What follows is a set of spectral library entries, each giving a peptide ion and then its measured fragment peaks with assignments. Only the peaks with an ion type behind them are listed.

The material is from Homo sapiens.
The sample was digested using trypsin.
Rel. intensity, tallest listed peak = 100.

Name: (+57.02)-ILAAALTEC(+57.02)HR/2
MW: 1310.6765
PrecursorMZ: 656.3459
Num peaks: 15
256.199 38 a2
284.194 11 b2
355.230 32 b3
426.265 15 b4
497.306 17 b5
514.745 4 y9^2+
584.236 4 y4-17
647.345 5 precursor-18^2+
702.296 31 y5
815.373 12 y6
869.406 4 y7-17
886.425 42 y7
957.461 27 y8
1028.497 100 y9
1141.590 18 y10
P(correct): 0.85

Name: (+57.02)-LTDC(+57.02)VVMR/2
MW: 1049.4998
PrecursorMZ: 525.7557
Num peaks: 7
289.135 7 y2-17
359.173 7 int C(+57.02)VV
490.218 8 int C(+57.02)VVM
504.295 18 y4
664.328 54 y5
779.356 99 y6
880.404 100 y7
P(correct): 0.85